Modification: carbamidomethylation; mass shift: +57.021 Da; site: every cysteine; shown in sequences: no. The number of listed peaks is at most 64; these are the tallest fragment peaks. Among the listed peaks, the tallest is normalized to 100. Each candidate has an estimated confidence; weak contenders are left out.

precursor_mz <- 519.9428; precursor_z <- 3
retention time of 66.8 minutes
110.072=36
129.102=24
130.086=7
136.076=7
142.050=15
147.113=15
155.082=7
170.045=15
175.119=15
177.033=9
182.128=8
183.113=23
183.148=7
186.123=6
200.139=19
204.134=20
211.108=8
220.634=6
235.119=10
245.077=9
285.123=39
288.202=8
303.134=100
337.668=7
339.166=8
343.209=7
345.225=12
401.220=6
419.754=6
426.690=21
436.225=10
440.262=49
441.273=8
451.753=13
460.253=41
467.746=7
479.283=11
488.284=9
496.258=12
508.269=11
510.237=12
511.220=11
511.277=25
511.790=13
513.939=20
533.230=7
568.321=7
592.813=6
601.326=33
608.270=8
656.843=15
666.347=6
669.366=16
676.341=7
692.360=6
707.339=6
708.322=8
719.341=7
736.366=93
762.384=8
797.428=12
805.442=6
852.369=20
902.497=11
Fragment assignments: {"y1 +R": 175.119, "y3 +PA": 343.209, "y4 +P": 440.262, "y4^2+": 220.634, "y5 +Q": 568.321, "y6 +T": 669.366, "y7 +Q": 797.428, "y8^2+ +H": 467.746, "y9^2+ +G": 496.258, "y11^2+ +PL": 601.326, "y11^3+": 401.220, "b12^2+": 656.843, "b13^2+ +A": 692.360, "y11-NH3^2+": 592.813, "b2-NH3": 211.108, "b3-H2O": 339.166, "a2": 200.139, "precursor-H2O^3+": 513.939, "H immonium": 110.072}
Shortlist:
1) QVEPLGHQTQPPAR [firm, 99%]
Modifications: none | Elemental formula: C67H108N22O21 | Monoisotopic mass: 1556.8059 Da | Precursor error: +0.4 ppm | Explained intensity: 28% | Cleavages seen: 10 of 13 | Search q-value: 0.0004 | Measured neutral mass: 1556.807 Da | Order taken from the database: Q1-E3, P4-L5

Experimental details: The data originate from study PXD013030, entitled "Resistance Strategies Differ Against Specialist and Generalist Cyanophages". Conditions of this sample: organism: Synechococcus; treatment: cyanophage infection. Protease for the digest: trypsin. Acquisition details: instrument Q Exactive, fragmentation HCD.